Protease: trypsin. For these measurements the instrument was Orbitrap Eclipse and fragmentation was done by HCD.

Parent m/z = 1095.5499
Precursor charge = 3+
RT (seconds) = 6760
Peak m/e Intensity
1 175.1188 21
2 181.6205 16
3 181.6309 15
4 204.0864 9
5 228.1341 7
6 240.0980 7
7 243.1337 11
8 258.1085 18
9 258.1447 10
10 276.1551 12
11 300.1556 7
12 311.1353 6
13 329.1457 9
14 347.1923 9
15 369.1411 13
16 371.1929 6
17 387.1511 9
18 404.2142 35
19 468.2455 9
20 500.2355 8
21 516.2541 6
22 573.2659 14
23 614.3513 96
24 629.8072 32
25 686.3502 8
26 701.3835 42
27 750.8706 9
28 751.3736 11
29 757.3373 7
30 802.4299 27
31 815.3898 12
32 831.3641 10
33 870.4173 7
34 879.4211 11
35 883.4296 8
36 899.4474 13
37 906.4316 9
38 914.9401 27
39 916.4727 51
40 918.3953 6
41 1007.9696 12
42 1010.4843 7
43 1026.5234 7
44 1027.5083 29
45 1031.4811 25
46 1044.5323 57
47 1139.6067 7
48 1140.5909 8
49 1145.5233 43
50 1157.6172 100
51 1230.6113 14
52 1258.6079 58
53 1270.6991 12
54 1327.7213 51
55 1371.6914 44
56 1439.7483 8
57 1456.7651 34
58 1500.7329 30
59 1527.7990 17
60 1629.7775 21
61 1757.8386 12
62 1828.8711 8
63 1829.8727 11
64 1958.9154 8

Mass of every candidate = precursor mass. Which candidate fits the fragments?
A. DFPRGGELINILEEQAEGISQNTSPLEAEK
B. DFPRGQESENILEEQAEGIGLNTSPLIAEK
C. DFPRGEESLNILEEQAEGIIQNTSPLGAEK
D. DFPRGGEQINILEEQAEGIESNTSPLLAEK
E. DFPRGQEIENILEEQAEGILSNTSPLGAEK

The answer is C, DFPRGEESLNILEEQAEGIIQNTSPLGAEK. Matched b and y ions by option: 3 for A, 3 for B, 32 for C, 4 for D and 8 for E.

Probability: 99%
Fragment assignments: 1157.6172 -> y(11); 614.3513 -> y(6); 1258.6079 -> b(11); 1044.5323 -> y(10); 916.4727 -> y(9); 1327.7213 -> y(13); 1371.6914 -> b(12); 1145.5233 -> b(10); 701.3835 -> y(7); 404.2142 -> y(4); 1456.7651 -> y(14); 629.8072 -> b(11)^2+; 1500.7329 -> b(13); 1027.5083 -> y(10)-NH3; 802.4299 -> y(8); 914.9401 -> b(16)^2+; 1031.4811 -> b(9); 1629.7775 -> b(14); 258.1085 -> int. EQ; 1527.7990 -> y(15); 1230.6113 -> a(11); 573.2659 -> b(10)^2+; 899.4474 -> y(9)-NH3; 369.1411 -> int. EEQ-H2O; 276.1551 -> y(2); 815.3898 -> b(14)^2+; 1270.6991 -> y(12); 1757.8386 -> b(15); 1007.9696 -> b(18)^2+; 1829.8727 -> b(16) 13C; 879.4211 -> b(15)^2+; 243.1337 -> int. LE; 751.3736 -> b(13)^2+ 13C; 258.1447 -> y(2)-H2O; 831.3641 -> b(7); 329.1457 -> int. EQA; 906.4316 -> b(16)-NH3^2+; 347.1923 -> y(3); 750.8706 -> b(13)^2+; 468.2455 -> int. PLGAE; 387.1511 -> int. EEQ; 500.2355 -> int. LEEQ; 1828.8711 -> b(16); 686.3502 -> b(12)^2+; 1439.7483 -> y(14)-NH3; 1140.5909 -> y(11)-NH3; 300.1556 -> int. EGI; 870.4173 -> b(15)-H2O^2+; 1139.6067 -> y(11)-H2O; 240.0980 -> int. EQ-H2O; 1026.5234 -> y(10)-H2O; 228.1341 -> int. LN; 516.2541 -> b(4); 371.1929 -> int. AEGI; 311.1353 -> int. EQA-H2O; 918.3953 -> b(8)